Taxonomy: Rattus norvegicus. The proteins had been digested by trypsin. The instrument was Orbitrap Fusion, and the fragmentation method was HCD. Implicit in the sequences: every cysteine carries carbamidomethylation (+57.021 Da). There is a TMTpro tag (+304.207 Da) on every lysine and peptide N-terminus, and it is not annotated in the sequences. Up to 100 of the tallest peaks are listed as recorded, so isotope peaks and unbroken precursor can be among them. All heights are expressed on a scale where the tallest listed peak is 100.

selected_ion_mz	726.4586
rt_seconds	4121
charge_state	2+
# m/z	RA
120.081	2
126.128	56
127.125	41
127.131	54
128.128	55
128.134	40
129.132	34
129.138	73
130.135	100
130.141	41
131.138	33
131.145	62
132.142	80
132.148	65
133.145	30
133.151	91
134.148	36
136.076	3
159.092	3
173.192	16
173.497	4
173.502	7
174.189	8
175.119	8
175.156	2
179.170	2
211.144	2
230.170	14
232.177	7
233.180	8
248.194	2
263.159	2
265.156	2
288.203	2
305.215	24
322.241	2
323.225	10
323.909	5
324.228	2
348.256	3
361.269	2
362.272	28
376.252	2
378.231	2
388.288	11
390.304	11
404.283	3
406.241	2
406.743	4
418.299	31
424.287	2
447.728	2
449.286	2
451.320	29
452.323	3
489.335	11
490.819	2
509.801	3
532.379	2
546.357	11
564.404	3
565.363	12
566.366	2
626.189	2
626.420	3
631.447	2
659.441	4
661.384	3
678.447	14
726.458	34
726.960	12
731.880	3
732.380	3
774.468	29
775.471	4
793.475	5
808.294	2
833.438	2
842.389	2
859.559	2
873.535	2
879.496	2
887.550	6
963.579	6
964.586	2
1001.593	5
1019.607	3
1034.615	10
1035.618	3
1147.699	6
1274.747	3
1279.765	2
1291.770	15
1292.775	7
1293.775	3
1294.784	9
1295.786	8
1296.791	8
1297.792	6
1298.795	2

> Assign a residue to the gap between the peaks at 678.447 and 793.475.
That is a gap of 115.028, so it matches aspartate (D) (residue mass 115.027).

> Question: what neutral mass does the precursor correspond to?
Taking the proton mass 1.00728 off the m/z and then multiplying by 2 gives 1450.903 Da.

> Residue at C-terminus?
Lysine (K)

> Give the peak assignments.
reporter ion	126.128
reporter ion	127.125
reporter ion	127.131
reporter ion	128.128
reporter ion	128.134
reporter ion	129.132
reporter ion	129.138
reporter ion	130.135
reporter ion	130.141
reporter ion	131.138
reporter ion	131.145
reporter ion	132.142
reporter ion	132.148
reporter ion	133.145
reporter ion	133.151
reporter ion	134.148
cleaved tag	305.215
a1	390.304
b1	418.299
y1	451.320
y1 M+1	452.323
b2	489.335
b3	546.357
y2	565.363
y2 M+1	566.366
a4	631.447
b4	659.441
y3	678.447
prec^2+	726.458
prec^2+ M+1	726.960
b5	774.468
b5 M+1	775.471
y4	793.475
a6	859.559
b6	887.550
y6	963.579
y6 M+1	964.586
b7	1001.593
y7	1034.615
y7 M+1	1035.618

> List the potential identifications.
LAGLDINK
Confidence: 0.99

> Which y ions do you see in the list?
y1, y2, y3, y4, y6 and y7.